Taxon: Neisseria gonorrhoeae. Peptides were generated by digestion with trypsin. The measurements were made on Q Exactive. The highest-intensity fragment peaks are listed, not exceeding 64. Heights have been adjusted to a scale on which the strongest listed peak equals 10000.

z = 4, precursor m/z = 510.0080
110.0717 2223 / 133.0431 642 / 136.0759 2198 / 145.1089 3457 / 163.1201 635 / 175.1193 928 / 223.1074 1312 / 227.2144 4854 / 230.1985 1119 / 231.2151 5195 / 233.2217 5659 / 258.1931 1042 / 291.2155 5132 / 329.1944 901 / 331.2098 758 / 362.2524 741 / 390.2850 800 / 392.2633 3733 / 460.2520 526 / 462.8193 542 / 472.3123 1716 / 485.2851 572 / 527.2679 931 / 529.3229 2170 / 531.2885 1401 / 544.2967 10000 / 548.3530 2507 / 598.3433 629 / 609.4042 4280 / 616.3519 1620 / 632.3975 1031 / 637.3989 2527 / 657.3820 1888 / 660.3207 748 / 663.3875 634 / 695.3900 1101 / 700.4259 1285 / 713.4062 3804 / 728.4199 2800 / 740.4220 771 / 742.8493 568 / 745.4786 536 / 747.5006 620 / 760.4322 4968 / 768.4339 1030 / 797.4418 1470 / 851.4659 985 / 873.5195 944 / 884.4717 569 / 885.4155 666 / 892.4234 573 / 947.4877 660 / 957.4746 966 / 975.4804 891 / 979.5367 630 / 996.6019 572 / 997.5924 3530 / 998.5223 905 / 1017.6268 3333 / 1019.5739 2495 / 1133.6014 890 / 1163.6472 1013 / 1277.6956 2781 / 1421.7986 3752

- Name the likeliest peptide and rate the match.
  1) (itraq4)-RAGDLAC(cam)SYADPSHTK(itraq4), probability 99%

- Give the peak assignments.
  imm. H at 110.0717, imm. C(cam) at 133.0431, imm. Y at 136.0759, intact tag at 145.1089, y1 at 291.2155, b5++ at 329.1944, y2 at 392.2633, b4-NH3 at 527.2679, y3 at 529.3229, b4 at 544.2967, y4-H2O at 598.3433, y4 at 616.3519, b5 at 657.3820, a6 at 700.4259, y5 at 713.4062, b6 at 728.4199, a8 at 947.4877, b8-H2O at 957.4746, b8 at 975.4804
Further peaks fit a co-eluting peptide: (itraq4)-K(itraq4)GYMTEAEVGR [z=3] - y1 at 175.1193, y3 at 331.2098, y4 at 460.2520, y5 at 531.2885, b4 at 768.4339, y8 at 892.4234, b6 at 998.5223